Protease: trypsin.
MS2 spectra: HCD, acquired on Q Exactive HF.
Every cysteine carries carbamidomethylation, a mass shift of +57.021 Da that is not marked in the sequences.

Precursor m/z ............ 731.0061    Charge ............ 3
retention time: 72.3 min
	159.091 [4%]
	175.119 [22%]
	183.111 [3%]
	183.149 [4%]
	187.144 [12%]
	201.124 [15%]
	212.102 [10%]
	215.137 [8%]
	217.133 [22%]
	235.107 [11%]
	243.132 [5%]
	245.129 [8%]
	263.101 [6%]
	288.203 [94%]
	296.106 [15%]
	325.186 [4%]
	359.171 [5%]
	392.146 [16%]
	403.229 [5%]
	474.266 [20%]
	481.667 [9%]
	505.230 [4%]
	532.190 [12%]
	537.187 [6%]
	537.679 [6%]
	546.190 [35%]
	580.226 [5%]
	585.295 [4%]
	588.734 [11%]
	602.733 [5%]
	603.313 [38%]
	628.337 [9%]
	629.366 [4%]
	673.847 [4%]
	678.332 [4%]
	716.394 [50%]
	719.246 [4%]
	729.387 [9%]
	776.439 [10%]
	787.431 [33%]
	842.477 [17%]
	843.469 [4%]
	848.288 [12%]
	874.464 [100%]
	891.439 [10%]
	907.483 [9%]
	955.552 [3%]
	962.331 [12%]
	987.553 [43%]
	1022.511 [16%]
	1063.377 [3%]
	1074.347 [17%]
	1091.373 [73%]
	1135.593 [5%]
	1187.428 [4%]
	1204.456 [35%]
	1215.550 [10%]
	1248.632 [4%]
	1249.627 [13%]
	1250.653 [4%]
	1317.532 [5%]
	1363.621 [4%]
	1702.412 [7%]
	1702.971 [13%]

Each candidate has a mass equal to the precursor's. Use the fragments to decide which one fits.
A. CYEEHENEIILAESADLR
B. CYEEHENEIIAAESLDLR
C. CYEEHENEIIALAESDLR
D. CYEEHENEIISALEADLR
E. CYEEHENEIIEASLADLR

Chosen: D (CYEEHENEIISALEADLR).

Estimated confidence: 99%
Peak identities: 175.12 [y1]; 183.11 [IS-H2O internal]; 201.12 [IS internal]; 215.14 [EI-CO internal]; 243.13 [EI internal]; 288.20 [y2]; 296.11 [a2]; 403.23 [y3]; 474.27 [y4]; 481.67 [b7^2]; 537.19 [b8-H2O^2]; 537.68 [b8-NH3^2]; 546.19 [b8^2]; 585.30 [y5-H2O]; 602.73 [b9^2]; 603.31 [y5]; 716.39 [y6]; 719.25 [b5]; 787.43 [y7]; 848.29 [b6]; 874.46 [y8]; 962.33 [b7]; 987.55 [y9]; 1063.38 [a8]; 1074.35 [b8-NH3]; 1091.37 [b8]; 1187.43 [b9-NH3]; 1204.46 [b9]; 1317.53 [b10]
Looks chimeric with: DFELILTPQDLR (2+, m/z 730.39): 263.10 [b2]; 392.15 [b3]; 505.23 [b4]; 628.34 [y5]; 729.39 [y6]; 842.48 [y7]; 955.55 [y8]